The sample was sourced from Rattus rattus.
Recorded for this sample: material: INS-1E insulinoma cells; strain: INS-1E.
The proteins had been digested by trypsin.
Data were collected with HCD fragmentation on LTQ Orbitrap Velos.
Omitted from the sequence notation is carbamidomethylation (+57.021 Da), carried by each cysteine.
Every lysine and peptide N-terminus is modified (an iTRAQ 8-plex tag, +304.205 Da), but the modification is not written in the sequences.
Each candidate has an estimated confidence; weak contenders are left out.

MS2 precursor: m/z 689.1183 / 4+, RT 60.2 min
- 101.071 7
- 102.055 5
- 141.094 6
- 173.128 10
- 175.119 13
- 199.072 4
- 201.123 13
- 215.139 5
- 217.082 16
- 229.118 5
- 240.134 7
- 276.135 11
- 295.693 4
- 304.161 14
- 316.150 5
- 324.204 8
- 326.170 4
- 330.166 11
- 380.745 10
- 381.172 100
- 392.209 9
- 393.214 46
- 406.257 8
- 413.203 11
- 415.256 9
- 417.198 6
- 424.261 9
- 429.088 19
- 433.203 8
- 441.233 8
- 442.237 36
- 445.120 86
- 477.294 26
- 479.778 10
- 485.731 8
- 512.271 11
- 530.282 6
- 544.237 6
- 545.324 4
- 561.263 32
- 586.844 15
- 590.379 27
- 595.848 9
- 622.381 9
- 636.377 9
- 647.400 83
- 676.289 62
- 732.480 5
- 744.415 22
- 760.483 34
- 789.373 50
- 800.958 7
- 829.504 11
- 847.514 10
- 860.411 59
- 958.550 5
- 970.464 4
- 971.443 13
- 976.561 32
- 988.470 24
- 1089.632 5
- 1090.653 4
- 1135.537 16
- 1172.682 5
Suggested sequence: TALGISELTVTDLFQAIDQEER (prob. 0.99)
Share of listed intensity explained: 59% | Cleavages seen: 17 of 21 | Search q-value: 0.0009 | Observed mass: 2752.444 Da | Residues whose order the peaks leave open: T9-L13
Interpreted peaks: Q immonium at 101.071, E immonium at 102.055, int. IS-CO at 173.128, y1 at 175.119, int. SE-H2O at 199.072, int. IS at 201.123, int. LT at 215.139, int. SE at 217.082, int. DL at 229.118, int. FQ at 276.135, y2 at 304.161, int. VTD at 316.150, int. ISE at 330.166, b1 at 406.257, int. LTVT at 415.256, int. TVTD at 417.198, y3 at 433.203, b2 at 477.294, y8-H2O++ at 485.731, y4-NH3 at 544.237, y4 at 561.263, b3 at 590.379, b4 at 647.400, y5 at 676.289, b5 at 760.483, y6 at 789.373, b6-H2O at 829.504, b6 at 847.514, y7 at 860.411, b7-H2O at 958.550, y8-H2O at 970.464, y8-NH3 at 971.443, b7 at 976.561, y8 at 988.470, b8 at 1089.632, b8 isotope at 1090.653, y9 at 1135.537, b9-H2O at 1172.682